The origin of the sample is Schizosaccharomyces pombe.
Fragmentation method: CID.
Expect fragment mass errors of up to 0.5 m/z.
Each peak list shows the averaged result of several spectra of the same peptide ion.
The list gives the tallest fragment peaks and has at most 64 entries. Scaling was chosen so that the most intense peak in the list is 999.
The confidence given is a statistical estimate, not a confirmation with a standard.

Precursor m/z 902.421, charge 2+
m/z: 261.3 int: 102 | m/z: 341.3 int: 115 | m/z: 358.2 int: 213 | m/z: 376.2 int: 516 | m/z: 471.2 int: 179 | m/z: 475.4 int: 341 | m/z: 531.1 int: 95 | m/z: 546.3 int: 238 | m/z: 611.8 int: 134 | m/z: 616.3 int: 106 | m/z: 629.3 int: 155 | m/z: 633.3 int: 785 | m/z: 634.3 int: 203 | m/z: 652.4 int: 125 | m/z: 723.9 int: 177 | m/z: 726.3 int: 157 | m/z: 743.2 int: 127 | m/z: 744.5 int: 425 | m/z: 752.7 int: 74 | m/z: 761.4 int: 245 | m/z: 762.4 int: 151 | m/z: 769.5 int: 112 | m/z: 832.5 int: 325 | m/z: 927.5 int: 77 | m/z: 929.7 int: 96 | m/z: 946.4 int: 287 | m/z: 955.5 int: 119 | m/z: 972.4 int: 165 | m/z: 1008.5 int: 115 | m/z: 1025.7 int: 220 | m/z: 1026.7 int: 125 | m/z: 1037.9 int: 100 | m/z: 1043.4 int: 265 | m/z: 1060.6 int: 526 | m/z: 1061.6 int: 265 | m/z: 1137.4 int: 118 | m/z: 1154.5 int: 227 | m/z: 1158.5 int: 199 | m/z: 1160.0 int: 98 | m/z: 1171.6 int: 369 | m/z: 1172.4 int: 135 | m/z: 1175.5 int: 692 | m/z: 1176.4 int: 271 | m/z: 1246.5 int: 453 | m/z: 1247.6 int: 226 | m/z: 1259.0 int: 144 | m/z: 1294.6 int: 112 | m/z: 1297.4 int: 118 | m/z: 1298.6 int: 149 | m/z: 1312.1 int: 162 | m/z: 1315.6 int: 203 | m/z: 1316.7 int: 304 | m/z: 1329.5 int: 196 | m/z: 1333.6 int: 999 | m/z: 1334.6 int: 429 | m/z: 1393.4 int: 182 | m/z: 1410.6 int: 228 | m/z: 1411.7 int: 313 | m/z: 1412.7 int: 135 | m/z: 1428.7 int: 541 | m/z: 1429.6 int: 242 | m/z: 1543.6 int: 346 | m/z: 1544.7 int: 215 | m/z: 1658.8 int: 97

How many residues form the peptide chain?
Its length is 17 residues.

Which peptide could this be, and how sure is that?
LDEISADNNAQSAVDNK
Probability correct: 99%

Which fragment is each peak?
mz,ion
1333.6,y13
633.3,y6
1175.5,y11
1428.7,b14
1060.6,y10
376.2,y3
1246.5,y12
1334.6,y13 13C
744.5,b7
1171.6,b11
1543.6,b15
475.4,y4
832.5,y8
1411.7,b14-NH3
946.4,y9
1176.4,y11 13C
1043.4,b10
1061.6,y10 13C
761.4,y7
1429.6,b14 13C
546.3,y5
1410.6,b14-H2O
1154.5,b11-NH3
1247.6,y12 13C
1544.7,b15 13C
358.2,b3
1315.6,y13-H2O
634.3,y6 13C
1158.5,y11-NH3
1329.5,b13
471.2,b4
723.9,y14²⁺
972.4,b9
726.3,b7-H2O
629.3,b6
762.4,y7 13C
1172.4,b11 13C
1412.7,b14-NH3 13C
955.5,b9-NH3
616.3,y6-NH3
261.3,y2
531.1,y10²⁺

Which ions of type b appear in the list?
b3, b4, b6, b7, b9, b10, b11, b13, b14 and b15.

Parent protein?
UBA domain-containing protein 8 (ucp8, O94685), residues 262 to 278.